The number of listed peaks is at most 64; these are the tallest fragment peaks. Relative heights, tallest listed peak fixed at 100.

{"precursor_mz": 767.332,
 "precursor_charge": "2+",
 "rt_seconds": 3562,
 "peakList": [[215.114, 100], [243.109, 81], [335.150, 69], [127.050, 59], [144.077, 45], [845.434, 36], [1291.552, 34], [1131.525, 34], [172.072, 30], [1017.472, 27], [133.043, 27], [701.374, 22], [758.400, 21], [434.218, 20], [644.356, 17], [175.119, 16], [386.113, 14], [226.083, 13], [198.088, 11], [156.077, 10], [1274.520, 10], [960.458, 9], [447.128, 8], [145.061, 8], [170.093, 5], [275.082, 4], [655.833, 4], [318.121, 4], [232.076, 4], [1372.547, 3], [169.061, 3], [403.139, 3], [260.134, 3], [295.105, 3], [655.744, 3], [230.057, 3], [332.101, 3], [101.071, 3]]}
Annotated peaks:
175.119,y1+
335.150,y2+
434.218,y3+
644.356,y5+
701.374,y6+
758.400,y7+
845.434,y8+
960.458,y9+
1017.472,y10+
1131.525,y11+
1291.552,y12+
172.072,b1+
243.109,b2+
403.139,b3+
318.121,y2-NH3+
1274.520,y12-NH3+
226.083,b2-NH3+
386.113,b3-NH3+
144.077,a1+
215.114,a2+
127.050,int SG-H2O
145.061,int SG
232.076,int AC[Carbamidomethyl]
275.082,int C[Carbamidomethyl]N
332.101,int C[Carbamidomethyl]NG
447.128,int C[Carbamidomethyl]NGD
133.043,imm. C(cam)
Best hit: [Carbamidomethyl]-NAC[Carbamidomethyl]NGDSGGPLVC[Carbamidomethyl]R 75%
Observed mass: 1532.649 Da

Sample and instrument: The sample was prepared from Homo sapiens. Recorded for this sample: material: skin stratum corneum (tape strip); clinical group: actinic keratosis lesion. Protease used: trypsin. Peptides were fragmented with HCD and the spectra were recorded on Q Exactive.